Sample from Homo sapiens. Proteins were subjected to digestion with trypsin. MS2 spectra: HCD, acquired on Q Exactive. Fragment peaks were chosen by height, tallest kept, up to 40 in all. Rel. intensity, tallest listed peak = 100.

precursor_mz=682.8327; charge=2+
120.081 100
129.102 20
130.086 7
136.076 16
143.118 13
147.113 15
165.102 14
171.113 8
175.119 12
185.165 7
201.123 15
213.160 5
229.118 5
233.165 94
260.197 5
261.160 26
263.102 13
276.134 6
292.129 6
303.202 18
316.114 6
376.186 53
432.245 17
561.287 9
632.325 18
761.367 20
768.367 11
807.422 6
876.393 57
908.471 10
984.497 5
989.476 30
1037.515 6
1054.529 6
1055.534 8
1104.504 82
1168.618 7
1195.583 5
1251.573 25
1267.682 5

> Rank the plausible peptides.
IFDIDEAEEGVK, confident

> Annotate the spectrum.
* 120.081 = Imm-F
* 129.102 = y1-H2O
* 130.086 = y1-NH3
* 147.113 = y1
* 201.123 = internal-DI-CO
* 229.118 = internal-DI
* 233.165 = a2
* 261.160 = b2
* 263.102 = internal-FD
* 303.202 = y3
* 316.114 = internal-DEA
* 376.186 = b3
* 432.245 = y4
* 561.287 = y5
* 632.325 = y6
* 761.367 = y7
* 876.393 = y8
* 989.476 = y9
* 1104.504 = y10
* 1251.573 = y11

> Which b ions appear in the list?
b2 and b3.

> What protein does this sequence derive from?
Eukaryotic translation initiation factor 2 subunit 2 (EIF2S2, P20042), residues 88 to 99.